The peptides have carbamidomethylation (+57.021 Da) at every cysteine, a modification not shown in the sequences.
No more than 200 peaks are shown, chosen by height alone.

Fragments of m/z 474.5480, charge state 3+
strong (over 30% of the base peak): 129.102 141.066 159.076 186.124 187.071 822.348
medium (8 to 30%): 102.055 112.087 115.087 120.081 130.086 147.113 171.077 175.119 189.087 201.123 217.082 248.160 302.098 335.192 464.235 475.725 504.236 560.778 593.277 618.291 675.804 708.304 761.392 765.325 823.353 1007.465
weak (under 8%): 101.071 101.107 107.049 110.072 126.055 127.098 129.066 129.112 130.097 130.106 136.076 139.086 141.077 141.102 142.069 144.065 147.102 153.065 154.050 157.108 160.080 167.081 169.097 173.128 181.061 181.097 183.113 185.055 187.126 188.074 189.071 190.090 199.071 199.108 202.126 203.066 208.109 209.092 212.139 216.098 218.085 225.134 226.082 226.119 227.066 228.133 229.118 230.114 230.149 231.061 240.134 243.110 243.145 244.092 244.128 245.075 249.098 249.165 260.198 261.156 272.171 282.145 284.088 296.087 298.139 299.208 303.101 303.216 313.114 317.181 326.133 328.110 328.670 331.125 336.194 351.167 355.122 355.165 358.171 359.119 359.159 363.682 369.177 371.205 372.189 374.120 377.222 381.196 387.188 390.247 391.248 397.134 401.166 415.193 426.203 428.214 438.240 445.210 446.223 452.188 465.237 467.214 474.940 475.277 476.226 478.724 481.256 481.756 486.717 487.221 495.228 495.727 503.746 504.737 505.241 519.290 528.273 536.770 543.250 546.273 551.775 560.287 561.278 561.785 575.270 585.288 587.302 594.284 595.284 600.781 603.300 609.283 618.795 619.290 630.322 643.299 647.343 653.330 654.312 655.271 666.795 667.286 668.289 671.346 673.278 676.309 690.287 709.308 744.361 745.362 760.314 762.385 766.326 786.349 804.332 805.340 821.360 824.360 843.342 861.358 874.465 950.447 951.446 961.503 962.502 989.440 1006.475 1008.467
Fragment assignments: imm(K) at 101.107, imm(E) at 102.055, y1-H2O at 129.102, y1-NH3 at 130.086, y1 at 147.113, a2 at 159.076, a2 iso1 at 160.080, internal-ST-H2O at 171.077, internal-GK at 186.124, b2 at 187.071, internal-GK iso1 at 187.126, b2 iso1 at 188.074, internal-ST at 189.087, internal-ST iso1 at 190.090, internal-ES-H2O at 199.071, internal-DL-CO at 201.123, internal-DL-CO iso1 at 202.126, internal-DD-CO at 203.066, internal-ES at 217.082, internal-ES iso1 at 218.085, internal-N[+0.9840]E-H2O at 227.066, internal-DL at 229.118, y2-H2O at 230.149, internal-DD at 231.061, internal-GKG at 243.145, internal-N[+0.9840]E at 245.075, y2 at 248.160, y2 iso1 at 249.165, b3-H2O at 284.088, internal-LGK at 299.208, b3 at 302.098, b3 iso1 at 303.101, y3-H2O at 317.181, y3 at 335.192, y3 iso1 at 336.194, internal-KGGN[+0.9840] at 358.171, internal-GGN[+0.9840]E at 359.119, internal-N[+0.9840]EE at 374.120, internal-DDLG at 401.166, b9++ at 415.193, y4-H2O at 446.223, y4 at 464.235, y4 iso1 at 465.237, y9-NH3++ at 467.214, y10-H2O++ at 495.228, y10-H2O++ iso1 at 495.727, y10++ at 504.236, y10++ iso1 at 504.737, y10++ iso2 at 505.241, y11-H2O++ at 551.775, y11++ at 560.778, y11++ iso1 at 561.278, y11++ iso2 at 561.785, y5-H2O at 575.270, y5 at 593.277, y5 iso1 at 594.284, y5 iso2 at 595.284, y12-H2O++ at 609.283, y12++ at 618.291, y12++ iso1 at 618.795, y12++ iso2 at 619.290, y13-H2O++ at 666.795, y13-NH3++ at 667.286, y13++ at 675.804, y13++ iso1 at 676.309, y6-H2O at 690.287, y6 at 708.304, y6 iso1 at 709.308, y7 at 765.325, y7 iso1 at 766.326, y8-H2O at 804.332, y8-H2O iso1 at 805.340, y8 at 822.348, y8 iso1 at 823.353, y8 iso2 at 824.360, y9 at 950.447, y9 iso1 at 951.446, y10 at 1007.465, y10 iso1 at 1008.467
Likeliest peptide: ADDLGKGGN[+0.9840]EESTK [90%]
Modifications: deamidation on N9
Elemental formula: C56H92N16O27
Calculated monoisotopic mass: 1420.6318 Da
Precursor error: -6.8 ppm
Intensity explained: 63%
Protein match: Superoxide dismutase [Cu-Zn] (SOD1, P00441)
Species: Homo sapiens
Stretches of unproven order: none

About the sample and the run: The specimen is from Homo sapiens. Sample conditions: strain: VCaP; material: prostate cancer cell line. Proteolysis was carried out with trypsin. Fragmentation was carried out by HCD, with Q Exactive Plus as the instrument.